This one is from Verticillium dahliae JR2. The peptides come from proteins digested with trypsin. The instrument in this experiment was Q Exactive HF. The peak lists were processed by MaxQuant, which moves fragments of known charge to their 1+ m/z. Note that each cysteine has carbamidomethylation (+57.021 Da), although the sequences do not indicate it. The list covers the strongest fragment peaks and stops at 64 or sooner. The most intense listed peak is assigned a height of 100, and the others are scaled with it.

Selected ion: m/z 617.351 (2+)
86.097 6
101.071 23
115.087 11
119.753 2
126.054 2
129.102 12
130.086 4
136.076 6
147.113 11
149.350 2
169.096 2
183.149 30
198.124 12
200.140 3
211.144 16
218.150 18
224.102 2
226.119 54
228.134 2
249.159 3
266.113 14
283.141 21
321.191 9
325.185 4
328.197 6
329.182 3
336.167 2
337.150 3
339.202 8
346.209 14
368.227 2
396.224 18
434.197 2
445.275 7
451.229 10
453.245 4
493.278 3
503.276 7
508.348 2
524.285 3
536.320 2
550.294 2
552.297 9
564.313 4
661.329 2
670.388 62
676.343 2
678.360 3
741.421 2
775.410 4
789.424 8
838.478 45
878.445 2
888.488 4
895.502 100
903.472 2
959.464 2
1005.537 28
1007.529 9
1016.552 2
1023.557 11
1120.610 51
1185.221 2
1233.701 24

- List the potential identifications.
  LPQGPAPQVQAK
Conf.: confident, 99%

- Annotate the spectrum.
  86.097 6 immonium L/I
101.071 23 immonium Q
115.087 11 ?
119.753 2 ?
126.054 2 ?
129.102 12 y1-H2O
130.086 4 y1-NH3
136.076 6 ?
147.113 11 y1
149.350 2 ?
169.096 2 PA internal
183.149 30 a2
198.124 12 PQ-CO internal
200.140 3 y2-H2O
211.144 16 b2
218.150 18 y2
224.102 2 ?
226.119 54 PQ internal
228.134 2 QV internal
249.159 3 ?
266.113 14 ?
283.141 21 PQG internal
321.191 9 b3-H2O
325.185 4 PQV internal
328.197 6 y3-H2O
329.182 3 y3-NH3
336.167 2 ?
337.150 3 ?
339.202 8 b3
346.209 14 y3
368.227 2 a4
396.224 18 b4
434.197 2 ?
445.275 7 y4
451.229 10 PQGPA internal
453.245 4 PQVQ internal
493.278 3 b5
503.276 7 ?
508.348 2 ?
524.285 3 PQVQA internal
536.320 2 a6
550.294 2 ?
552.297 9 y11-NH3^2+
564.313 4 b6
661.329 2 ?
670.388 62 y6
676.343 2 ?
678.360 3 ?
741.421 2 y7
775.410 4 ?
789.424 8 b8
838.478 45 y8
878.445 2 ?
888.488 4 b9
895.502 100 y9
903.472 2 ?
959.464 2 ?
1005.537 28 ?
1007.529 9 ?
1016.552 2 b10
1023.557 11 y10
1120.610 51 y11
1185.221 2 ?
1233.701 24 prec

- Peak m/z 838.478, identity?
  m/z 838.478 is y8: the last 8 residues (PAPQVQAK), charge 1+.

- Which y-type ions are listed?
  y1, y2, y3, y4, y6, y7, y8, y9, y10 and y11.

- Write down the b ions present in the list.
  b2, b3, b4, b5, b6, b8, b9 and b10.